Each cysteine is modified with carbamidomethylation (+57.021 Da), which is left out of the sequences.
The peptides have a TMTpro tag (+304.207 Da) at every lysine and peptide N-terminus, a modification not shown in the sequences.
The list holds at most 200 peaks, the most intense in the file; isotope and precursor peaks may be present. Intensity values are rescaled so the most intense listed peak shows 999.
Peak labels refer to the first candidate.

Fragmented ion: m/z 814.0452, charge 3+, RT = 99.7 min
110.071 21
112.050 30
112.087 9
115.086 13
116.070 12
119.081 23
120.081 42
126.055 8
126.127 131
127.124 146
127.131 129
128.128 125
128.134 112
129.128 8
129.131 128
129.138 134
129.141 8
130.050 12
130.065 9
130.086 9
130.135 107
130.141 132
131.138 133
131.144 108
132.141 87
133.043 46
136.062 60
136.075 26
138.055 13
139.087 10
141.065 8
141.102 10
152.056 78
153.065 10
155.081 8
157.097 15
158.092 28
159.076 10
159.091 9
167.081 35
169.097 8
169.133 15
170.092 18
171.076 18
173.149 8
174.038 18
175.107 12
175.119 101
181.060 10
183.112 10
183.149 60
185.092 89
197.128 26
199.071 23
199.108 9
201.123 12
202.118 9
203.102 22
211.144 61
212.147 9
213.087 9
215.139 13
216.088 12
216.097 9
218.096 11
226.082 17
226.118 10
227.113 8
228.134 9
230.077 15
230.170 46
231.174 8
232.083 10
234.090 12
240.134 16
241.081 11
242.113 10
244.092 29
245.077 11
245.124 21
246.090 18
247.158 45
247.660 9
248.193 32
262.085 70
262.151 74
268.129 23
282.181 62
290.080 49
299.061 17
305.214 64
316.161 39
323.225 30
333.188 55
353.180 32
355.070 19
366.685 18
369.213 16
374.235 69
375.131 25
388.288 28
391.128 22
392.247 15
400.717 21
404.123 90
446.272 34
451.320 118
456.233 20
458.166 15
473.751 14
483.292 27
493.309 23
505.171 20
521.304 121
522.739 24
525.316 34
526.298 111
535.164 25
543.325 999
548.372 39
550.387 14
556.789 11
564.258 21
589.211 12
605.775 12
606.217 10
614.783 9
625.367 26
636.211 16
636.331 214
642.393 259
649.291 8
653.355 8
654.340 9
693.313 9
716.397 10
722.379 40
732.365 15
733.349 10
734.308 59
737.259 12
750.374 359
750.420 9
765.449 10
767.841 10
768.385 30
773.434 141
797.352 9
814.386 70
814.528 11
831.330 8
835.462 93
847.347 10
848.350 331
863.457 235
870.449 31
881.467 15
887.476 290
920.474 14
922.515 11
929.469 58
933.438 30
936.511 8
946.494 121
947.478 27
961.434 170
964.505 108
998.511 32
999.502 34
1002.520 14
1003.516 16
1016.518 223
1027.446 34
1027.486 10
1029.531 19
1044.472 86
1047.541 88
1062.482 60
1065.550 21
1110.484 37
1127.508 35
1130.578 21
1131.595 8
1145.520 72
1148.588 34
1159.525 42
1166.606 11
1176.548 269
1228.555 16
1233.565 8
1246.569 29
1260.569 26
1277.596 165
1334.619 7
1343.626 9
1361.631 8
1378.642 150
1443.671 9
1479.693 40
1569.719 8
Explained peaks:
ion	m/z
y1 +R	175.119
y2 +S	262.151
y3 +A	333.188
y4 +L	446.272
y5 +P	543.325
y6 +V	642.393
y7 +M	773.434
y8 +N	887.476
y9 +E	1016.518
y10 +C	1176.548
y11 +T	1277.596
y12 +T	1378.642
y13 +T	1479.693
b3 +S[+79.9663]FD	734.308
b4 +N	848.350
b5 +L	961.434
b6 +T	1062.482
y1-NH3	158.092
y2-NH3	245.124
y3-NH3	316.161
y5-H2O	525.316
y5-NH3	526.298
y6-NH3	625.367
y8-NH3	870.449
y9-H2O	998.511
y10-NH3	1159.525
y11-NH3	1260.569
b2-H3PO4	521.304
b3-H3PO4	636.331
b4-H3PO4	750.374
b4-NH3	831.330
b5-H3PO4	863.457
b6-H3PO4	964.505
b6-H2O	1044.472
b7-H3PO4	1065.550
b7-H2O	1145.520
b8-H3PO4	1166.606
b8-H2O	1246.569
b11-H3PO4	1569.719
a5	933.438
int AS-H2O	141.065
int AS	159.076
int VP-CO	169.133
int TT-CO	175.107
int PL-CO	183.149
int TT-H2O	185.092
int VP	197.128
int TT	203.102
int PL	211.144
int LT	215.139
int EN-CO	216.097
int NM-CO	218.096
int EN-H2O	226.082
int NL	228.134
int DN	230.077
int TC-CO	234.090
int EN	244.092
int NM	246.090
int TC	262.085
int PLA	282.181
int CE	290.080
int PLAS	369.213
int ENM	375.131
int TCE	391.128
int CEN	404.123
int TCEN	505.171
int CENM	535.164
imm. R-NH3	112.087
imm. F	120.081
imm. C(cam)	133.043
intact tag	305.214
tag reporter	126.127
tag reporter	127.124
tag reporter	127.131
tag reporter	128.128
tag reporter	128.134
tag reporter	129.128
tag reporter	129.131
tag reporter	129.138
tag reporter	129.141
tag reporter	130.135
tag reporter	130.141
tag reporter	131.138
tag reporter	131.144
tag reporter	132.141
int PL+i	212.147
ID: S[+79.9663]FDNLTTTCENMVPLASR (99%)
PTMs: phosphorylation on S1; Theoretical neutral mass: 2439.1136 Da; Bond coverage: 15 of 17; Neutral mass: 2439.114 Da; Order not fixed by the main ion series: S1-D3

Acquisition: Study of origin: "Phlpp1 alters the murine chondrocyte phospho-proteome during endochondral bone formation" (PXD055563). The sample material stems from Mus musculus. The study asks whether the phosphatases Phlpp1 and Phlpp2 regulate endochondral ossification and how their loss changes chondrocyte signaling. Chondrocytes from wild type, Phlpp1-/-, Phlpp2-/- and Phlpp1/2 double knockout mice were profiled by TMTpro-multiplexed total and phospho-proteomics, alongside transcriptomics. Conditions of this sample: material: chondrocytes; extract: phosphopeptide enriched (Fe-NTA); fraction: 06. Digestion enzyme: trypsin. Instrument: Orbitrap Fusion Lumos.